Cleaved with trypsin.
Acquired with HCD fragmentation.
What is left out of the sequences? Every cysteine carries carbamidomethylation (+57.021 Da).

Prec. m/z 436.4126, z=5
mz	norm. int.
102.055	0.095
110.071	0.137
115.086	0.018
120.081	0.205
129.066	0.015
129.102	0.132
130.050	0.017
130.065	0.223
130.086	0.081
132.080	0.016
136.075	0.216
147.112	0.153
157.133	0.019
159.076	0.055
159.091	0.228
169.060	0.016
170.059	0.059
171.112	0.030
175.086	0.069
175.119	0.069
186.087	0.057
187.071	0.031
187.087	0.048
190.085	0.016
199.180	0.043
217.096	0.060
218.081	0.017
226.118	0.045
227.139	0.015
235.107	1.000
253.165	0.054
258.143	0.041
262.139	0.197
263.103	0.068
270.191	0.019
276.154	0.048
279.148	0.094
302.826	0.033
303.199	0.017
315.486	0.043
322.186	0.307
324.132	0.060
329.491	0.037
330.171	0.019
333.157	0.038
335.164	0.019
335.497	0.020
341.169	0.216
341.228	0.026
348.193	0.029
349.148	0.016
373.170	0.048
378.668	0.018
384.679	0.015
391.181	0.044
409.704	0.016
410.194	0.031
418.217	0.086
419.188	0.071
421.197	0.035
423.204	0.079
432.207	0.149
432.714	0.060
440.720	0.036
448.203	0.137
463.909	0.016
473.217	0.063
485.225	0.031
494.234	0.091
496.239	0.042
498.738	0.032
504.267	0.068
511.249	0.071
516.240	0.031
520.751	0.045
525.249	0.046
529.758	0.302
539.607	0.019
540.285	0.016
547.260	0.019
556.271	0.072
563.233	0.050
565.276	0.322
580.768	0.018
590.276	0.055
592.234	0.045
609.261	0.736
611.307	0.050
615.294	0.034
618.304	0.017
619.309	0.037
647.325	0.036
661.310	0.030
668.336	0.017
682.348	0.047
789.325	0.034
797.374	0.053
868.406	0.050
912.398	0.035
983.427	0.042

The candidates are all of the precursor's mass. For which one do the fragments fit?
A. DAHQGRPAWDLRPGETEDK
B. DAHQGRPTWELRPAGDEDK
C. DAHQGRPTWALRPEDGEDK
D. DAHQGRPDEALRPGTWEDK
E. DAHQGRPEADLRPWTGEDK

Select C (DAHQGRPTWALRPEDGEDK). Tally of matched b and y ions: 6 for A, 10 for B, 15 for C, 7 for D and 8 for E.

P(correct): 99%
Peak labels: 565.276 y10 2+, 529.758 y9 2+, 159.091 Imm-W, 262.139 y2, 147.112 y1, 432.207 b8 2+, 110.071 Imm-H, 448.203 y4, 129.102 y1-H2O, 102.055 Imm-E, 130.086 y1-NH3, 423.204 b8-H2O 2+, 556.271 y10-H2O 2+, 473.217 y8 2+, 324.132 b3, 159.076 a2, 563.233 y5, 373.170 y3-H2O, 187.087 y3-H2O 2+, 525.249 b9 2+, 520.751 y9-H2O 2+, 391.181 y3, 333.157 b6 2+, 789.325 y7, 516.240 b9-H2O 2+, 187.071 b2, 341.228 int(ALR), 218.081 b4-NH3 2+, 169.060 b2-H2O, 463.909 b12 3+